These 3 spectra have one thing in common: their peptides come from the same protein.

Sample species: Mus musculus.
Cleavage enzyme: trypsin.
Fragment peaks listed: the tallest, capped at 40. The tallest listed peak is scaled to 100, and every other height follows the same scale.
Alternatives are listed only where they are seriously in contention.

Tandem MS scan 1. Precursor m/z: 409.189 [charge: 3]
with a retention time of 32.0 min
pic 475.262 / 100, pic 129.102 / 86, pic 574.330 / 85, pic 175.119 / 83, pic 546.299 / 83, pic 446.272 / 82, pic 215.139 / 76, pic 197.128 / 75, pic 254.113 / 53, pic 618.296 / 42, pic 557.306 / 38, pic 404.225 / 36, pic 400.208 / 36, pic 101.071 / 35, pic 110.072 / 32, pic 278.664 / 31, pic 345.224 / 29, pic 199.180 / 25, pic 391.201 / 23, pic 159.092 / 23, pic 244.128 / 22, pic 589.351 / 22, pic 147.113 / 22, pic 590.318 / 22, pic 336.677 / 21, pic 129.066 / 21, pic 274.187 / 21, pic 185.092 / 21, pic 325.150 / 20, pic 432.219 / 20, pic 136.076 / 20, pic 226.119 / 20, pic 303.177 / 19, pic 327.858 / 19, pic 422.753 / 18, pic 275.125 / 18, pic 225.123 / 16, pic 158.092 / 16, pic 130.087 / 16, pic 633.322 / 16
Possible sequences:
- HHM[Oxidation]SVWEQR (prob. 0.99)
Labelled peaks:
  101.071 Imm-Q
  110.072 Imm-H
  158.092 y1-NH3
  159.092 Imm-W
  175.119 y1
  275.125 b2
  303.177 y2
  432.219 y3
  618.296 y4

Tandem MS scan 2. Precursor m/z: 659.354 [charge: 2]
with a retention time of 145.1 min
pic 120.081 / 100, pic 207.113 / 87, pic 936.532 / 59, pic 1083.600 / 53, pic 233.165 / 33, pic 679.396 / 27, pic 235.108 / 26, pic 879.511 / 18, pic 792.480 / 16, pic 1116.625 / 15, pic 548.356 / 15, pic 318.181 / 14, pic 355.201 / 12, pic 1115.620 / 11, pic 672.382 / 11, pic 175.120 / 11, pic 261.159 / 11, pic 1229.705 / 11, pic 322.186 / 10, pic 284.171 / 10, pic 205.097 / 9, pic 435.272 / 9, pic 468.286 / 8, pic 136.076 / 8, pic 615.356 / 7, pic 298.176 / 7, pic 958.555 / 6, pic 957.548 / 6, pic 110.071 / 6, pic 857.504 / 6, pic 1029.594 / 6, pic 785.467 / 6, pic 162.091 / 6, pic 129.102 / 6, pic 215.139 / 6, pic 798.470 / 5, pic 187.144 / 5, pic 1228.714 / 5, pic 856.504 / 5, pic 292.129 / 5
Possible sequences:
- SFFGSLMLLFR (prob. 0.99)
Labelled peaks:
  120.081 Imm-F
  175.120 y1
  205.097 int FG
  207.113 a2
  235.108 b2
  292.129 int FGS
  322.186 y2
  435.272 y3
  548.356 y4
  679.396 y5
  792.480 y6
  879.511 y7
  936.532 y8
  1083.600 y9
Likely interfering peptide: LFGLTTILSATALGFLAHK (3+), giving b2 261.159, y2 284.171, b3 318.181, y6 672.382, y7 785.467, y8 856.504, y9 957.548, y11 1115.620

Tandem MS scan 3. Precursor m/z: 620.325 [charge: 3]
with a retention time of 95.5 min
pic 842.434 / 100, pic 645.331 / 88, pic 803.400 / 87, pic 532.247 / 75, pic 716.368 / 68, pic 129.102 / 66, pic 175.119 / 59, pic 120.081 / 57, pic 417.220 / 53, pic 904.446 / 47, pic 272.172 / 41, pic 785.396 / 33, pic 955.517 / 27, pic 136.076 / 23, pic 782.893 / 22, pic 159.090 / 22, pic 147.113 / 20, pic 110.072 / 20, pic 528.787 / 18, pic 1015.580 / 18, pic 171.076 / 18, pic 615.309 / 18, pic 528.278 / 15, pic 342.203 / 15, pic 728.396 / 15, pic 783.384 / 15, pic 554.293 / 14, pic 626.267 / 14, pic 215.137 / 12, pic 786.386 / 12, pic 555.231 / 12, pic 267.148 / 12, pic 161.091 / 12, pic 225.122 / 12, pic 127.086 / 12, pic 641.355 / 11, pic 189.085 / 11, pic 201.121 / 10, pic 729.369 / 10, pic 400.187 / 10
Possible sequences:
- GGSLKGDIGGLTSALDNQR (prob. 0.99)
Labelled peaks:
  161.091 int TS-CO
  171.076 int TS-H2O
  175.119 y1
  189.085 int TS
  201.121 int SL
  215.137 int LT
  417.220 y3
  528.787 b12 2+
  532.247 y4
  615.309 b7
  645.331 y5
  716.368 y6
  728.396 b8
  785.396 y7-H2O
  803.400 y7
  842.434 b10
  904.446 y8
  955.517 b11

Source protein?
Voltage-dependent R-type calcium channel subunit alpha-1E (Cacna1e, Q61290).